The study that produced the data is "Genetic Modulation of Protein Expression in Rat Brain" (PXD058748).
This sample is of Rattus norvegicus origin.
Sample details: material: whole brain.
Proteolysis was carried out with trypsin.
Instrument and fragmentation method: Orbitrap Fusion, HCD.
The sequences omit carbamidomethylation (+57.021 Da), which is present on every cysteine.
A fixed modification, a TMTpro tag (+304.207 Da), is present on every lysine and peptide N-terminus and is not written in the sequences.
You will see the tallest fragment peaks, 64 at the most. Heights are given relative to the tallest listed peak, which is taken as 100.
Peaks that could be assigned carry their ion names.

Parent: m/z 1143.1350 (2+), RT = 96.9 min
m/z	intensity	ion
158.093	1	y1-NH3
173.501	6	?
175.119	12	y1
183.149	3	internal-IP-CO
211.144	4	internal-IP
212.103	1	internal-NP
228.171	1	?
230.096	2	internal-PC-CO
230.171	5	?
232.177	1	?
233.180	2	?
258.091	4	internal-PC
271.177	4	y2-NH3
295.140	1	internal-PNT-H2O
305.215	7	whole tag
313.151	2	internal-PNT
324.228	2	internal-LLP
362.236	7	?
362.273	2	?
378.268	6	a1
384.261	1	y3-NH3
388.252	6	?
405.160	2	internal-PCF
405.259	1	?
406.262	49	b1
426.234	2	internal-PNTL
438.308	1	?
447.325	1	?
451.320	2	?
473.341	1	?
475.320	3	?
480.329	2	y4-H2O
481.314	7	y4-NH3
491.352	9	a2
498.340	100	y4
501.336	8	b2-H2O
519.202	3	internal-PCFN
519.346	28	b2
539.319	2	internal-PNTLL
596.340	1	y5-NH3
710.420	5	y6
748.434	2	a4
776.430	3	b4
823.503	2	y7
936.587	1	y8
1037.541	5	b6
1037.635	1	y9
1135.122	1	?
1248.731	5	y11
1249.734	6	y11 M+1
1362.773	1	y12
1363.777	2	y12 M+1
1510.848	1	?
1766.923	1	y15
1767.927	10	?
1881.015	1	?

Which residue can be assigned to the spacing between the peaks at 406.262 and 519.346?
For a gap of 113.084, the match is leucine or isoleucine (L/I), with residue mass 113.084.

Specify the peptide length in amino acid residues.
Residues: 17.

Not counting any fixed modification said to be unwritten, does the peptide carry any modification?
No reportable modification.

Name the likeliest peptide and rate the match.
{"TIPCFNPNTLLPDPLLR": "99%"}

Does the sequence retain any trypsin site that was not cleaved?
No site was missed.

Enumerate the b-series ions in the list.
b1, b2, b4 and b6.